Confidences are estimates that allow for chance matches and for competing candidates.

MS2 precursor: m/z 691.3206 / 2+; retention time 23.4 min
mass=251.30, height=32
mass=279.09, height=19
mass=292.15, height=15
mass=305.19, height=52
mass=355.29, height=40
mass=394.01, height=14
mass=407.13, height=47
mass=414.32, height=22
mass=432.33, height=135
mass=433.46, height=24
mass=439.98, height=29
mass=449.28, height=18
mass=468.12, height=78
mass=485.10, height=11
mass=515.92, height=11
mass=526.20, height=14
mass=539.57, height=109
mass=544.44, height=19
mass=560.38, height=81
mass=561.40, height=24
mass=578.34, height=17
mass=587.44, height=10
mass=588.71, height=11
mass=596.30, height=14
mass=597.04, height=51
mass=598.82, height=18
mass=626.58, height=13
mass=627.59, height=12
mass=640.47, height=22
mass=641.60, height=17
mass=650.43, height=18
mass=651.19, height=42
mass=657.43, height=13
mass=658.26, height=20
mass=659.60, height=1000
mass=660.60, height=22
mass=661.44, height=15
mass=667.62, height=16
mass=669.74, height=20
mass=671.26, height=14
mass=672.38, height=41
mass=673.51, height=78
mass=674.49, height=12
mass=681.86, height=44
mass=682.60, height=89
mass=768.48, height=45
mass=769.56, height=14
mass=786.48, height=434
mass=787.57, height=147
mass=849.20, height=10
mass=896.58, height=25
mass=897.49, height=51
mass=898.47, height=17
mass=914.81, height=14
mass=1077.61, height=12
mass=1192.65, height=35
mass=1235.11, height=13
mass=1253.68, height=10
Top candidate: [+42.0106]-M[+15.9949]DYQPEKPSTK
ID confidence: 99%
Elemental formula: C59H92N14O22S; Monoisotopic mass: 1380.6231 Da; Share of listed intensity explained: 45%; Cleavages seen: 6 of 10; Protein: V-type proton ATPase 21 kDa proteolipid subunit c'' (A0A8W8JMS4); Position in protein: 1-11; Organism: Magallana gigas; Observed mass: 1380.627 Da; Order not fixed by the main ion series: P5-E6, P8-K11
Ion assignments:
b2: 305.19
y4-H2O: 414.32
y4: 432.33
y4 M+1: 433.46
b3: 468.12
y9²⁺: 539.57
y5: 560.38
y5 M+1: 561.40
y10²⁺: 597.04
y6-NH3: 672.38
p-H2O²⁺: 682.60
y7-H2O: 768.48
y7-H2O M+1: 769.56
y7: 786.48
y7 M+1: 787.57
y8-H2O: 896.58
y8-NH3: 897.49
y8-NH3 M+1: 898.47
y10: 1192.65

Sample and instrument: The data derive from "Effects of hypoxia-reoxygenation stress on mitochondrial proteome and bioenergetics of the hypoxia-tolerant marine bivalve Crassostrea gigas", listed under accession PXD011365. Biological source: Magallana gigas. Conditions of this sample: material: gill mitochondria. Digestion was done with trypsin. Precursor fragmentation: CID. Fragment m/z values are accurate only to about 0.5.